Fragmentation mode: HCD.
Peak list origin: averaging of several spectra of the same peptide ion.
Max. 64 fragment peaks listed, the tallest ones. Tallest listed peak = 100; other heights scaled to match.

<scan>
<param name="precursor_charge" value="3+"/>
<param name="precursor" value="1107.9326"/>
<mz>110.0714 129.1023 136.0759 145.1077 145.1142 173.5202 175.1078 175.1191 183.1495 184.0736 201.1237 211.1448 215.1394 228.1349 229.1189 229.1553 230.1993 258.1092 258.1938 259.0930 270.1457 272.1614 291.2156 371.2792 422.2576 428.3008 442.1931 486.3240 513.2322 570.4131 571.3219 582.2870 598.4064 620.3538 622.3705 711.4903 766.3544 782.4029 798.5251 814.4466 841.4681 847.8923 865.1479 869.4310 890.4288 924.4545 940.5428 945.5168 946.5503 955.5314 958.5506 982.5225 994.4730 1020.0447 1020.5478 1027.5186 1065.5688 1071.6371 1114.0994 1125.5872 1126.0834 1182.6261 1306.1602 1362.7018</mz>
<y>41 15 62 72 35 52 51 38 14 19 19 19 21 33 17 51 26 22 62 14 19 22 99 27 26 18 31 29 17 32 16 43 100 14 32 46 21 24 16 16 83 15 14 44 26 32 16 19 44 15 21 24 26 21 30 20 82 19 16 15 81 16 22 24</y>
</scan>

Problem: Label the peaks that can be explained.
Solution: y_1 (291.22) | y_2 (422.26) | y_3 (582.29) | y_5 (782.40) | y_6 (869.43) | y_7 (982.52) | y_12^2 (841.47) | y_14^2 (955.53) | y_15^2 (1020.04) | y_17^2 (1126.08) | y_18^2 (1182.63) | y_20^2 (1306.16) | y_21^2 (1362.70) | b_1 (258.19) | b_2 (371.28) | b_3 (428.30) | b_5 (598.41) | b_6 (711.49) | b_7 (798.53) | b_8 (958.55) | b_9 (1071.64) | b_18^2 (1114.10) | b_8-18 (940.54) | a_1 (230.20) | a_5 (570.41) | internal IP-28 (183.15) | internal LS (201.12) | internal IP (211.14) | internal LGG (228.13) | internal LD (229.12) | internal QE (258.11) | tag ion (145.11) | y_15^2 M+1 (1020.55)

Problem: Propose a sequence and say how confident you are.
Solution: (+144.10)-ILGGILSC(+57.02)IPDELDGK(+144.10)QEIISSIC(+57.02)MK(+144.10)
Match confidence: 0.99
Lower-ranked matches: none close

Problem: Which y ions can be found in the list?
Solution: y1, y2, y3, y5, y6, y7, y12, y14, y15, y17, y18, y20 and y21.

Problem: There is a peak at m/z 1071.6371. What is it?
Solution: m/z: 1071.6371 | Ion: b_9 | Description: the first 9 residues (ILGGILSCI), charge 1+